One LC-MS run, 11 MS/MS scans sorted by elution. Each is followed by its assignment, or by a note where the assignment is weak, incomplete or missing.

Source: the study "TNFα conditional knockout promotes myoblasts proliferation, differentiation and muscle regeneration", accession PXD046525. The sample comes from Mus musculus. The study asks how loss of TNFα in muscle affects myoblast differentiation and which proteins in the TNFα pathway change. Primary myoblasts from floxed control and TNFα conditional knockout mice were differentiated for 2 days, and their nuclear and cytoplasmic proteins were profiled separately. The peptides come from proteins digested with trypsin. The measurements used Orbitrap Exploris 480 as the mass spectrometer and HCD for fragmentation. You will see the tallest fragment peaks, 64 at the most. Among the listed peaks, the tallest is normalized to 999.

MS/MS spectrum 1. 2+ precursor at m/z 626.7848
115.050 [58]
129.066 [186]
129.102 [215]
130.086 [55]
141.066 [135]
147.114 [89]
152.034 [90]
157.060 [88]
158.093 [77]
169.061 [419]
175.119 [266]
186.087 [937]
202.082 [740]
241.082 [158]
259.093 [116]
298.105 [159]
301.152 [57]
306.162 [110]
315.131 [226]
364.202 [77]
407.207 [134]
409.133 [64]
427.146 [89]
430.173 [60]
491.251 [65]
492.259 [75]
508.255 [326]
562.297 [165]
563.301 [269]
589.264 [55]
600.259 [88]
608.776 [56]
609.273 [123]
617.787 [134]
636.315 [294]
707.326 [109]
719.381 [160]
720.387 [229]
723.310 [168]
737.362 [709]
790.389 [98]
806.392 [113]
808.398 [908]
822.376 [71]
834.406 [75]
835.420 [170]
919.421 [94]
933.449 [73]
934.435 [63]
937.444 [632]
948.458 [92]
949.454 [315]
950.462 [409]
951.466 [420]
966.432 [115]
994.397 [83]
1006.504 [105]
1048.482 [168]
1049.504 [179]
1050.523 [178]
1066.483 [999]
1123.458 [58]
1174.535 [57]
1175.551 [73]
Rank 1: GQEEATQTTMR selected as M+1 - fairly high
PTMs: none; Monoisotopic mass: 1250.5561 Da; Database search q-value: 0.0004
Annotation:
* 158.09 = a2
* 169.06 = b2-NH3
* 175.12 = y1
* 186.09 = b2
* 241.08 = EE-H2O internal
* 259.09 = EE internal
* 298.11 = b3-NH3
* 301.15 = ATQ internal
* 306.16 = y2
* 315.13 = b3
* 407.21 = y3
* 427.15 = b4-NH3
* 508.26 = y4
* 589.26 = y10-NH3^2+
* 636.32 = y5
* 737.36 = y6
* 790.39 = y7-H2O
* 808.40 = y7
* 937.44 = y8
* 1048.48 = y9-H2O
* 1066.48 = y9

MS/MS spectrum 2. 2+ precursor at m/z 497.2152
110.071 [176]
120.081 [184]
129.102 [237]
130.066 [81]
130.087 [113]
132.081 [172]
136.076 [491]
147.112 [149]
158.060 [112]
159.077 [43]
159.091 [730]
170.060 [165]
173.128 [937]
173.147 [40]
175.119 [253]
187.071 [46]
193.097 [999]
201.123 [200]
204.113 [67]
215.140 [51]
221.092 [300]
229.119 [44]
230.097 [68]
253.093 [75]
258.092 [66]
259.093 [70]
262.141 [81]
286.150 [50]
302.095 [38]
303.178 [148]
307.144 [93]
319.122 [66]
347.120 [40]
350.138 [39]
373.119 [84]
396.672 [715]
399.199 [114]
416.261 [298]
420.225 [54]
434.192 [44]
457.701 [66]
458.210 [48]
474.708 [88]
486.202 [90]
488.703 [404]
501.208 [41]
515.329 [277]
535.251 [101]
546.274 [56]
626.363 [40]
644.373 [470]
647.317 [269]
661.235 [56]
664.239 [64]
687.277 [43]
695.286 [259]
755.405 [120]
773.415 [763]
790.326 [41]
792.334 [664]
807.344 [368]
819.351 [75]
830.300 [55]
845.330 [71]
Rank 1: WC(+57.02)TFHDK - fairly high
PTMs: carbamidomethylation on C2; Monoisotopic mass: 992.4174 Da; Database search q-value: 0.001
Annotation:
* 110.07 = imm(H)
* 120.08 = imm(F)
* 129.10 = y1-H2O
* 130.09 = y1-NH3
* 147.11 = y1
* 159.09 = imm(W)
* 262.14 = y2
* 319.12 = a2
* 347.12 = b2
* 399.20 = y3
* 488.70 = precursor-NH3^2+
* 501.21 = TFHD internal
* 546.27 = y4
* 647.32 = y5
* 790.33 = y6-NH3
* 807.34 = y6

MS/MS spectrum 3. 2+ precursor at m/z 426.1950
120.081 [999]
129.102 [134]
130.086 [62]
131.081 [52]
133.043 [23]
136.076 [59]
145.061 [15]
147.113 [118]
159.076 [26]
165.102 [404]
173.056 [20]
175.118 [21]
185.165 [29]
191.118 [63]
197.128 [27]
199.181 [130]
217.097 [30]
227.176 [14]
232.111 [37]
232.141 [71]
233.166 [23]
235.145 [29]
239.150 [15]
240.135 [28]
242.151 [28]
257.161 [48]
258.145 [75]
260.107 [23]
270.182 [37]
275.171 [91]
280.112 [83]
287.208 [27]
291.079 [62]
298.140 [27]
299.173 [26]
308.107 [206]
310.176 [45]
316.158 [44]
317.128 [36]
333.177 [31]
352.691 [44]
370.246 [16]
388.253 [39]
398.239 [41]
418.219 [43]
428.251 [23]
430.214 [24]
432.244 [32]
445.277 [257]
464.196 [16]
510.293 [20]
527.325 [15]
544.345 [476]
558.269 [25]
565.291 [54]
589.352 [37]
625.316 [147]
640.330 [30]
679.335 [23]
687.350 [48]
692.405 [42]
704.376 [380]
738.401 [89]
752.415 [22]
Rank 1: DGNFWGR - medium
Annotation:
* 120.08 = imm(F)
* 145.06 = a2
* 173.06 = b2
* 175.12 = y1
* 232.14 = y2
* 418.22 = y3
* 565.29 = y4
* 679.34 = y5

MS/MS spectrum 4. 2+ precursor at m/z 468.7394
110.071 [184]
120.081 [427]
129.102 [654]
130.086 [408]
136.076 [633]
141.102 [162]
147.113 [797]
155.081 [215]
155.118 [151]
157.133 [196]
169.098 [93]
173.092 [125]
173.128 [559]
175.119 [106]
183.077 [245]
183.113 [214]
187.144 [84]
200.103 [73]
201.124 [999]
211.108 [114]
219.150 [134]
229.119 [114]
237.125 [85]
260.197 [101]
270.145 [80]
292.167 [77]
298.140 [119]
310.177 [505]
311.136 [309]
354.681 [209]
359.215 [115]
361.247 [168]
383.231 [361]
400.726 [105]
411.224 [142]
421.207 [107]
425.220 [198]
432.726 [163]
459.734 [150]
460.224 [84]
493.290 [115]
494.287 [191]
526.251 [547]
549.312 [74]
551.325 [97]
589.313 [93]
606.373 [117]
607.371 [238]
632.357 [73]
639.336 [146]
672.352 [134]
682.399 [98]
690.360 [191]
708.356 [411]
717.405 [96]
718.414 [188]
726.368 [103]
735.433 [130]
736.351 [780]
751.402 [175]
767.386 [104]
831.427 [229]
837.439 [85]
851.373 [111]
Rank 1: DIS(-18.01)LSEYK - fairly high
PTMs: dehydration on S3; Monoisotopic mass: 935.4600 Da; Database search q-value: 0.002
Annotation:
* 129.10 = y1-H2O
* 130.09 = y1-NH3
* 136.08 = imm(Y)
* 147.11 = y1
* 201.12 = a2
* 211.11 = b2-H2O
* 229.12 = b2
* 270.15 = a3
* 292.17 = y2-H2O
* 298.14 = b3
* 310.18 = y2
* 354.68 = y6^2+
* 383.23 = a4
* 411.22 = b4
* 421.21 = y3-H2O
* 459.73 = precursor-H2O^2+
* 460.22 = precursor-NH3^2+
* 526.25 = y4
* 639.34 = y5
* 708.36 = y6

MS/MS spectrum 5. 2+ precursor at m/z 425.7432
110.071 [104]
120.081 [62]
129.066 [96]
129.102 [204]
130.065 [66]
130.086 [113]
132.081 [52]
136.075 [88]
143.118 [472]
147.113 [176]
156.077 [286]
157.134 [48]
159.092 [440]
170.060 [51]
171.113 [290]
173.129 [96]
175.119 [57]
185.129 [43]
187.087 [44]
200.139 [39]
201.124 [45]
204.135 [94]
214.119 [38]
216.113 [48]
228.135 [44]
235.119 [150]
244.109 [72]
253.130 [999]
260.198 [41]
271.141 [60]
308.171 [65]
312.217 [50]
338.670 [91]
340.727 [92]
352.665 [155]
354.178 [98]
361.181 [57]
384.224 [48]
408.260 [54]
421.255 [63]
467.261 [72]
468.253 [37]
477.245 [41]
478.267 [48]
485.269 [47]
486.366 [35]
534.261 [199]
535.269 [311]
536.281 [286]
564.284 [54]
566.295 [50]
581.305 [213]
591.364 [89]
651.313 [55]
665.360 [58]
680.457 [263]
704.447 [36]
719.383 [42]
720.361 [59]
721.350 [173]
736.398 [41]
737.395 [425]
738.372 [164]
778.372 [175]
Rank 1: IGVNLTPH - high
PTMs: none; Monoisotopic mass: 849.4709 Da; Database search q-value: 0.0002
Annotation:
* 110.07 = imm(H)
* 143.12 = a2
* 156.08 = y1
* 171.11 = b2
* 235.12 = y2-H2O
* 253.13 = y2
* 271.14 = GVN internal
* 354.18 = y3
* 384.22 = b4
* 467.26 = y4
* 581.31 = y5
* 719.38 = y7-H2O
* 737.40 = y7

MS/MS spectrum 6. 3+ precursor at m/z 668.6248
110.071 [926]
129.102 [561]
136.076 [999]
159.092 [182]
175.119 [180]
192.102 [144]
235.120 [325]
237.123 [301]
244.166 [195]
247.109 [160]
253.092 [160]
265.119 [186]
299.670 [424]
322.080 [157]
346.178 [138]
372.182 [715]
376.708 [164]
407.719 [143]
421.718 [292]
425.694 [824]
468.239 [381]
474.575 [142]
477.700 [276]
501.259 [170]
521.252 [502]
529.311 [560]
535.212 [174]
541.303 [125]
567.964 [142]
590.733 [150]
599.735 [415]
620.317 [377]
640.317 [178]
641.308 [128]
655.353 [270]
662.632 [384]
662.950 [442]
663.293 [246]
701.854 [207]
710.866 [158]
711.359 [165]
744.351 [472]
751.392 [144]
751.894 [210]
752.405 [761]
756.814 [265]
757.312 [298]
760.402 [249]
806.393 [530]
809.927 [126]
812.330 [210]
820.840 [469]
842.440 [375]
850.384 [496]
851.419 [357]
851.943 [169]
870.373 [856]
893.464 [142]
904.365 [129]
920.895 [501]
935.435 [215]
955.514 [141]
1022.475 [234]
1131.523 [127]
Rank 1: YTVQDESHSEWVSC(+57.02)VR plus a sodium ion in place of a proton (+21.982 Da), site not determined - fairly high
Annotation:
* 110.07 = imm(H)
* 136.08 = imm(Y)
* 159.09 = imm(W)
* 175.12 = y1
* 237.12 = a2
* 247.11 = b2-H2O
* 265.12 = b2
* 346.18 = b3-H2O
* 521.25 = y4
* 535.21 = b9^2+
* 590.73 = b10-H2O^2+
* 599.74 = b10^2+
* 620.32 = y5
* 662.95 = precursor-NH3^3+
* 756.81 = y12^2+
* 757.31 = y12^2+ isotope
* 806.39 = y6
* 812.33 = y13-NH3^2+
* 820.84 = y13^2+
* 870.37 = y14^2+
* 920.90 = y15^2+
* 935.44 = y7
* 1022.48 = y8

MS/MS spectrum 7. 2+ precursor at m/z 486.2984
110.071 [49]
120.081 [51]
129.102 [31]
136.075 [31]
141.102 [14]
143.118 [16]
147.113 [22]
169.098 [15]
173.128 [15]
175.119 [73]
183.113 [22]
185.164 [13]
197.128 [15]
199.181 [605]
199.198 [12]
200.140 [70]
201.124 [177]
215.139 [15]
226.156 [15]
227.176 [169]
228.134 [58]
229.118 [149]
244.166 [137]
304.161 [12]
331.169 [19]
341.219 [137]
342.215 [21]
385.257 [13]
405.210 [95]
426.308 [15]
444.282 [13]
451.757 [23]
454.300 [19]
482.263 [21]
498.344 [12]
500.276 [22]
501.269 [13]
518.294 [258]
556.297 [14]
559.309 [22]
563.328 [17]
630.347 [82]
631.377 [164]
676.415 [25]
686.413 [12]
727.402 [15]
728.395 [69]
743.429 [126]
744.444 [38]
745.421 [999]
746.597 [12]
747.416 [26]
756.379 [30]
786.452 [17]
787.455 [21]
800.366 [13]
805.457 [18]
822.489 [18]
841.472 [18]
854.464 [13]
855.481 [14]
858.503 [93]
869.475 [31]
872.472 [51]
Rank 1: LINILTER - high
PTMs: none; Monoisotopic mass: 970.5811 Da; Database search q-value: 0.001
Annotation:
* 175.12 = y1
* 197.13 = LT-H2O internal
* 199.18 = a2
* 200.14 = IN-CO internal
* 215.14 = LT internal
* 227.18 = b2
* 228.13 = IN internal
* 304.16 = y2
* 341.22 = b3
* 405.21 = y3
* 426.31 = a4
* 454.30 = b4
* 501.27 = y4-NH3
* 518.29 = y4
* 631.38 = y5
* 728.40 = y6-NH3
* 745.42 = y6
* 841.47 = y7-NH3
* 858.50 = y7

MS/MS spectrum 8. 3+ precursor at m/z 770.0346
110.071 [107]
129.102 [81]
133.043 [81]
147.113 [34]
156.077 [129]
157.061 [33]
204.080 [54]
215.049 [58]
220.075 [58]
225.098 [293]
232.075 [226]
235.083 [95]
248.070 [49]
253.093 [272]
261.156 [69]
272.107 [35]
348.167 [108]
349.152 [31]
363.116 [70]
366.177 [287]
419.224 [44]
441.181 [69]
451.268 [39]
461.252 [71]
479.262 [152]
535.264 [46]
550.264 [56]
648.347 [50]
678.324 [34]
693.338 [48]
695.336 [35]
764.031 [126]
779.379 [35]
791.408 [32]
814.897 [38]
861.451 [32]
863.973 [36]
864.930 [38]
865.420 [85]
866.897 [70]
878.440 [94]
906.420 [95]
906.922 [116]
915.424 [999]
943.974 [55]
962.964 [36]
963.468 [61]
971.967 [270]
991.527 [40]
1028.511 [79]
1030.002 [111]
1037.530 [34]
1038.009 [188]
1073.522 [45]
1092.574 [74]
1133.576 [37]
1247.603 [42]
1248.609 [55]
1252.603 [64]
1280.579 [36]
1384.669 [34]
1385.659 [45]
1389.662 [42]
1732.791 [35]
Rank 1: N(+0.98)HILPPMDHC(+57.02)TISLQMGTNK - high
PTMs: deamidation on N1 and carbamidomethylation on C10; Monoisotopic mass: 2307.0810 Da; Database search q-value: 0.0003
Annotation:
* 110.07 = imm(H)
* 129.10 = y1-H2O
* 133.04 = imm(C(cam))
* 147.11 = y1
* 225.10 = a2
* 235.08 = b2-H2O
* 253.09 = b2
* 261.16 = y2
* 348.17 = b3-H2O
* 349.15 = b3-NH3
* 366.18 = b3
* 419.22 = y4
* 441.18 = PPMD internal
* 451.27 = a4
* 461.25 = b4-H2O
* 479.26 = b4
* 550.26 = y5
* 678.32 = y6
* 695.34 = y12^2+
* 764.03 = precursor-H2O^3+
* 791.41 = y7
* 866.90 = y15^2+
* 878.44 = y8
* 906.42 = y16-H2O^2+
* 906.92 = y16-H2O^2+ isotope
* 915.42 = y16^2+
* 962.96 = y17-H2O^2+
* 963.47 = y17-H2O^2+ isotope
* 971.97 = y17^2+
* 991.53 = y9
* 1028.51 = y18^2+
* 1092.57 = y10
* 1252.60 = y11
* 1389.66 = y12
* 1732.79 = y15

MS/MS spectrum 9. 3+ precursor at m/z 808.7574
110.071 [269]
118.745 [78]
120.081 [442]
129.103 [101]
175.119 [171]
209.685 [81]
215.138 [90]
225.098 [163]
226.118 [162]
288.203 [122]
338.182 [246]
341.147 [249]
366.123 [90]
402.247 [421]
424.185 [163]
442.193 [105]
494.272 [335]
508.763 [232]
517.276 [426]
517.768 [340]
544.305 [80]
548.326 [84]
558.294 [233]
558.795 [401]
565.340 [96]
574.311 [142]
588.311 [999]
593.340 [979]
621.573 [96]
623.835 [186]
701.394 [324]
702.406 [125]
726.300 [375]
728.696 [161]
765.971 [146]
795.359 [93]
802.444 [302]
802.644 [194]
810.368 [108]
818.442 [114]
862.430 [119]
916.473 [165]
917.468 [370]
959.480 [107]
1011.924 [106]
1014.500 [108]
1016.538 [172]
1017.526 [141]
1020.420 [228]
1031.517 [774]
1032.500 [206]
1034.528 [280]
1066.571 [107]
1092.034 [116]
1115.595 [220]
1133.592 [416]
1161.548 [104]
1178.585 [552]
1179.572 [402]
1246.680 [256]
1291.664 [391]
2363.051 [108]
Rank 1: SHIGVVPQDTVLFNDTIAN(+0.98)NIR - fairly high / SHIGVVPQDTVLFNDTIANN(+0.98)IR - very low
These differ only in where the modification sits.
PTMs: deamidation on N19; Monoisotopic mass: 2423.2445 Da; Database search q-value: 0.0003
Annotation (top candidate):
* 110.07 = imm(H)
* 120.08 = imm(F)
* 175.12 = y1
* 215.14 = TI internal
* 225.10 = b2
* 226.12 = PQ internal
* 288.20 = y2
* 338.18 = b3
* 341.15 = PQD internal
* 402.25 = y3
* 442.19 = PQDT internal
* 494.27 = b5
* 508.76 = b10-H2O^2+
* 517.28 = y4
* 517.77 = b10^2+
* 558.29 = b11-H2O^2+
* 588.31 = y5
* 593.34 = b6
* 701.39 = y6
* 802.44 = y7
* 862.43 = b16^2+
* 916.47 = y16^2+
* 917.47 = y8
* 1031.52 = y9
* 1034.53 = b10
* 1115.60 = b11-H2O
* 1133.59 = b11
* 1161.55 = y10-NH3
* 1178.59 = y10
* 1246.68 = b12
* 1291.66 = y11

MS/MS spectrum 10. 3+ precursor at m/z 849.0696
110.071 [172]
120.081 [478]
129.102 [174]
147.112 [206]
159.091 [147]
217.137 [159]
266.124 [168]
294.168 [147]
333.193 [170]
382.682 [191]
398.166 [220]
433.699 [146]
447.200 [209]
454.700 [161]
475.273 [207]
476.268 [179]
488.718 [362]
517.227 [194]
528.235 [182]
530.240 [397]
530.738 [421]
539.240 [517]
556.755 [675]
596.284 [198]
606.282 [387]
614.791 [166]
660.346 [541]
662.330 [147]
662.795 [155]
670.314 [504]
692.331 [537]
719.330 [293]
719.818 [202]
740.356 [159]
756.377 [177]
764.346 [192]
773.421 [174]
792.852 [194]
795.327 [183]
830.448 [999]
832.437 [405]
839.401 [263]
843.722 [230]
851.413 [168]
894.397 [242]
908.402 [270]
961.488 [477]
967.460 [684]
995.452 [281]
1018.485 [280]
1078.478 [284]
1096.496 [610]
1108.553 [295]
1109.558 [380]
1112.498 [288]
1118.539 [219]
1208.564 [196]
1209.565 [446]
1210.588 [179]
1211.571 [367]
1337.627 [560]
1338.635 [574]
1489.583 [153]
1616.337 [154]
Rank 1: HQHVFDETTLN(+0.98)NFMGLGQAAWK - low / HQHVFDETTLNN(+0.98)FMGLGQAAWK - low
These differ only in where the modification sits.
Annotation (top candidate):
* 110.07 = imm(H)
* 120.08 = imm(F)
* 129.10 = y1-H2O
* 147.11 = y1
* 159.09 = imm(W)
* 266.12 = b2
* 333.19 = y2
* 382.68 = b6^2+
* 447.20 = b7^2+
* 475.27 = y4
* 488.72 = b8-H2O^2+
* 539.24 = b9-H2O^2+
* 596.28 = b10-NH3^2+
* 660.35 = y6
* 719.33 = b12^2+
* 764.35 = b6
* 773.42 = y7
* 792.85 = b13^2+
* 830.45 = y8
* 961.49 = y9
* 1108.55 = y10
* 1109.56 = y10 isotope
* 1208.56 = b10
* 1337.63 = y12
* 1338.64 = y12 isotope

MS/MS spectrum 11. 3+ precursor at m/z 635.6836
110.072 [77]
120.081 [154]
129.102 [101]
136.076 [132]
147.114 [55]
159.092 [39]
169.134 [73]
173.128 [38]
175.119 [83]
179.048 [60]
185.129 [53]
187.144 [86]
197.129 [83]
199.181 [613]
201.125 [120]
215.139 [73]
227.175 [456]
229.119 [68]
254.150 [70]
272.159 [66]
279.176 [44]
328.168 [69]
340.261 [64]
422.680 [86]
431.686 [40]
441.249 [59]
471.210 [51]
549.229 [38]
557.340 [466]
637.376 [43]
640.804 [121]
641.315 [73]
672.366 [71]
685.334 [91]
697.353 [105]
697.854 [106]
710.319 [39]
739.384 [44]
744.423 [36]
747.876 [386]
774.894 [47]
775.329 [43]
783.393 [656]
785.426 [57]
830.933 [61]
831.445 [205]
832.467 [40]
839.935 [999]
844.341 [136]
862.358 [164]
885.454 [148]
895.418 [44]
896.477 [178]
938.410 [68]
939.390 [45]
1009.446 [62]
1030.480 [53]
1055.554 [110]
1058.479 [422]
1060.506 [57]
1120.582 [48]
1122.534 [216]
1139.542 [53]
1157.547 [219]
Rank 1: LLLATISEQELDPVSVR, carrying a sodium ion in place of a proton (+21.982 Da) at an undetermined site - fairly high
Annotation:
* 169.13 = PV-CO internal
* 173.13 = IS-CO internal
* 175.12 = y1
* 185.13 = LA internal
* 187.14 = TI-CO internal
* 197.13 = PV internal
* 199.18 = a2
* 201.13 = IS internal
* 215.14 = TI internal
* 227.18 = b2
* 229.12 = LD internal
* 279.18 = y5^2+
* 340.26 = b3
* 557.34 = y5
* 640.80 = y11^2+
* 672.37 = y6
* 697.35 = y12^2+
* 697.85 = y12^2+ isotope
* 747.88 = y13^2+
* 783.39 = y14^2+
* 830.93 = y15-H2O^2+
* 839.94 = y15^2+
* 896.48 = y16^2+
* 1120.58 = b10